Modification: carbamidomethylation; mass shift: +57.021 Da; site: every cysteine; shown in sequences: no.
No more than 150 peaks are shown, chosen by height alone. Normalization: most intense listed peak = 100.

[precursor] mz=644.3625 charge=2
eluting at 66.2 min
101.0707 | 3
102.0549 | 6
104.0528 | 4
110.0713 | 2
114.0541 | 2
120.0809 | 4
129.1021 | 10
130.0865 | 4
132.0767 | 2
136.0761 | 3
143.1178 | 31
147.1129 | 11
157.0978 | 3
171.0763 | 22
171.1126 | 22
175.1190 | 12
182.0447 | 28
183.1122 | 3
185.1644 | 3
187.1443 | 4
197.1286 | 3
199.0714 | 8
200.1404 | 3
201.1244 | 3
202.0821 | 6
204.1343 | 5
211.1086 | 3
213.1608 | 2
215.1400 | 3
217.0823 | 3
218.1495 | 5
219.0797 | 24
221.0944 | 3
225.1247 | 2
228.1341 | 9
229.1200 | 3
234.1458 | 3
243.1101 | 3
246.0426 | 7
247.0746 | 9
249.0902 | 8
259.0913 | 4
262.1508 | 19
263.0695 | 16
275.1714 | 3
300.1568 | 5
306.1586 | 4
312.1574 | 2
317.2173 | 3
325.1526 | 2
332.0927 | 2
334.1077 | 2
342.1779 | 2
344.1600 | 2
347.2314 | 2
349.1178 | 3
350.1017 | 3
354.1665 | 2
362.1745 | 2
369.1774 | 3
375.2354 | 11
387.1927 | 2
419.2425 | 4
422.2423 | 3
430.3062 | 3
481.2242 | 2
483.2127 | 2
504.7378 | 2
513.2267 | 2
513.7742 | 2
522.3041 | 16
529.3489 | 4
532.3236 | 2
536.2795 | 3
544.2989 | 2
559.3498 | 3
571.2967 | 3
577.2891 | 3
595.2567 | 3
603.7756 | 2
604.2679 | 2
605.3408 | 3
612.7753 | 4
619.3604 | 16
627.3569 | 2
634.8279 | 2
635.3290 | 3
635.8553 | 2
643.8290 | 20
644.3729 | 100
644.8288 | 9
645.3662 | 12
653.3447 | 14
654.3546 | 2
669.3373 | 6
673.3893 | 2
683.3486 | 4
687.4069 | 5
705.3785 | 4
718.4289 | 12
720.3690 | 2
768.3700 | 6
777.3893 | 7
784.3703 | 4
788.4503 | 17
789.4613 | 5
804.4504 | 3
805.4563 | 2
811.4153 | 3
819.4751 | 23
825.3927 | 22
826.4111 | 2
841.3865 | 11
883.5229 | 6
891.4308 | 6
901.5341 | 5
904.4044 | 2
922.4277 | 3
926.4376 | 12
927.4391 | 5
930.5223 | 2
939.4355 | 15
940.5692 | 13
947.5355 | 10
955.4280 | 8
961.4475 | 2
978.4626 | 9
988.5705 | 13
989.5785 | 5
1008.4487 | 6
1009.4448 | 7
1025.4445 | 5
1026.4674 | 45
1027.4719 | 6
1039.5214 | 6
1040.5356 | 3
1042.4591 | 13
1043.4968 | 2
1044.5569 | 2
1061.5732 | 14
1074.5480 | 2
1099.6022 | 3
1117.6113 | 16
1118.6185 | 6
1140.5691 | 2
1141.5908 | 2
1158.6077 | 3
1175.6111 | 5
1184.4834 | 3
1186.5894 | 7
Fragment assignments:
  143.1178 a2
  171.1126 b2
  788.4503 y7
  1117.6113 y10
  988.5705 y9
  841.3865 b8-NH3
  147.1129 y1
  129.1021 y1-H2O
  1118.6185 y10 iso1
  102.0549 Imm-E
  883.5229 y8-H2O
  218.1495 y2
  901.5341 y8
  687.4069 y6
  300.1568 b3
  989.5785 y9 iso1
  130.0865 y1-NH3
  317.2173 y3
  101.0707 Imm-Q
  369.1774 b4-H2O
  1099.6022 y10-H2O
  201.1244 y2-NH3
  559.3498 y5
  200.1404 y2-H2O
  430.3062 y4
  635.8553 prec-NH3²⁺
  387.1927 b4
Peptide call: AVESLTQELVAK (0.99)
Mods: none
Elemental formula: C56H98N14O20
Calculated mass: 1286.7082 Da
Explained intensity: 19%
Backbone bonds with an ion: 10 of 11
Observed mass: 1286.710 Da
Order not shown by the fragments: A1-V2
Further peaks fit a co-eluting peptide: M(ox)TIDQFNFAGK, 2+, precursor 644.31. Ions: y2 204.1343, b2 249.0902, y3 275.1714, b3 362.1745, y4 422.2423, y5 536.2795, y6 683.3486, y7 811.4153, y8 926.4376, y9 1039.5214, y10 1140.5691

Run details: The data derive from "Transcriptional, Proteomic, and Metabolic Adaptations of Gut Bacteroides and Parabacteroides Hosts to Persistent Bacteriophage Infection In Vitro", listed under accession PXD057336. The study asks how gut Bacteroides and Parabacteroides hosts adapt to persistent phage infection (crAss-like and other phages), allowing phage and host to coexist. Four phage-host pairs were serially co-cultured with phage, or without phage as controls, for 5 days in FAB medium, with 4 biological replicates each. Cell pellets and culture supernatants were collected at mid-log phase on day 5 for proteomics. Enzymatic digestion was performed using trypsin. The peptide ions were fragmented by HCD; the mass spectrometer was Orbitrap Exploris 480.